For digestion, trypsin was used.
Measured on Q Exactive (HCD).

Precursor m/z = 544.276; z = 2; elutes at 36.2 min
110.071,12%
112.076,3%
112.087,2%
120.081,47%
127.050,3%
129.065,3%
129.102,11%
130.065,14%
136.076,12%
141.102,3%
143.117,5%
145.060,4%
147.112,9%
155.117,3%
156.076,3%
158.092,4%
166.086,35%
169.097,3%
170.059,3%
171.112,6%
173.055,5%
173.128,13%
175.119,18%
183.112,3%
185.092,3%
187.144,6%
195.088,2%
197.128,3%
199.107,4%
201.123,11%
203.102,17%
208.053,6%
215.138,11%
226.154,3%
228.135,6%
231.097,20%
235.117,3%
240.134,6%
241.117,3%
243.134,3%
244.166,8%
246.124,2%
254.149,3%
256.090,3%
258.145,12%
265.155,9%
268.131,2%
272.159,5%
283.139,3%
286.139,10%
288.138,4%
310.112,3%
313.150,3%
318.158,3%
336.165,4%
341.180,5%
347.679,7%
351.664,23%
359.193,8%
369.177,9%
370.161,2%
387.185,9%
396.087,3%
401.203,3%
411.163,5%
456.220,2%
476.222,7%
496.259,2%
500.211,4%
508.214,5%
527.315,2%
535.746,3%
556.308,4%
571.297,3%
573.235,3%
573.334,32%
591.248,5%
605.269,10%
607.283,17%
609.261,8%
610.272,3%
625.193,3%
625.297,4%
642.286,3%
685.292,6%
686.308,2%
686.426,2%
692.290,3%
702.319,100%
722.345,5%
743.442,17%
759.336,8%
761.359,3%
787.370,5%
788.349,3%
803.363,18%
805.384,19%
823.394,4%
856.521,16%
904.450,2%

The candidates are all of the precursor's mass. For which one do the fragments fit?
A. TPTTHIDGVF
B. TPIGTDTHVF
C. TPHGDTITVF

C fits best.

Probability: 0.99
What each peak is: imm(H) = 110.071 | imm(F) = 120.081 | y1 = 166.086 | a2 = 171.112 | b2 = 199.107 | y2 = 265.155 | int(HGD) = 310.112 | b3-H2O = 318.158 | b3 = 336.165 | int(GDTI) = 387.185 | int(HGDT) = 411.163 | b5 = 508.214 | b6-H2O = 591.248 | b6 = 609.261 | b7 = 722.345 | b8-H2O = 805.384 | b8 = 823.394 | b9-H2O = 904.450